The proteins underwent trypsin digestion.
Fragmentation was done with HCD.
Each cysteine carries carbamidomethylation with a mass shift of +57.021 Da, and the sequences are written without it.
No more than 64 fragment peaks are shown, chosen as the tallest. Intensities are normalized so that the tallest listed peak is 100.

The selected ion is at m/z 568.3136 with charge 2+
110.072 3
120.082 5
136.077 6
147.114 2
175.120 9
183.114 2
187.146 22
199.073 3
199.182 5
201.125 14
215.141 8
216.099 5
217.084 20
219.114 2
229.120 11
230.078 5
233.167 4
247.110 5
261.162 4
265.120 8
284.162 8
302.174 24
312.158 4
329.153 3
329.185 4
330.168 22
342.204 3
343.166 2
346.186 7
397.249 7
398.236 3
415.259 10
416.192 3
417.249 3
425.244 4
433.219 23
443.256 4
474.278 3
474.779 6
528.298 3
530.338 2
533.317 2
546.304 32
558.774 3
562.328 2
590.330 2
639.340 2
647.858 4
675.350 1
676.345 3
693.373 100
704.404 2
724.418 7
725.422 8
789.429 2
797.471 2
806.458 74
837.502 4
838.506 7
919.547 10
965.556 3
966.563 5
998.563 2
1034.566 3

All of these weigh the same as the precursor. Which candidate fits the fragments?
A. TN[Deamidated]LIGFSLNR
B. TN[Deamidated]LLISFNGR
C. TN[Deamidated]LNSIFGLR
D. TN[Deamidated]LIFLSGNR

Answer D: TN[Deamidated]LIFLSGNR. Matched b and y fragment ions: 8 for A, 9 for B, 6 for C and 11 for D.

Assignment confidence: very strong
What each peak is: 175.12 = y1+; 346.19 = y3+; 433.22 = y4+; 546.30 = y5+; 693.37 = y6+; 806.46 = y7+; 919.55 = y8+; 1034.57 = y9+; 217.08 = b2+; 330.17 = b3+; 443.26 = b4+; 416.19 = y4-NH3+; 528.30 = y5-H2O+; 676.35 = y6-NH3+; 789.43 = y7-NH3+; 199.07 = b2-H2O+; 312.16 = b3-H2O+; 425.24 = b4-H2O+; 302.17 = a3+; 415.26 = a4+; 183.11 = internal LS-H2O; 201.13 = internal LS; 229.12 = internal N[Deamidated]L; 233.17 = internal IF-CO; 261.16 = internal IF; 342.20 = internal N[Deamidated]LI; 120.08 = immonium F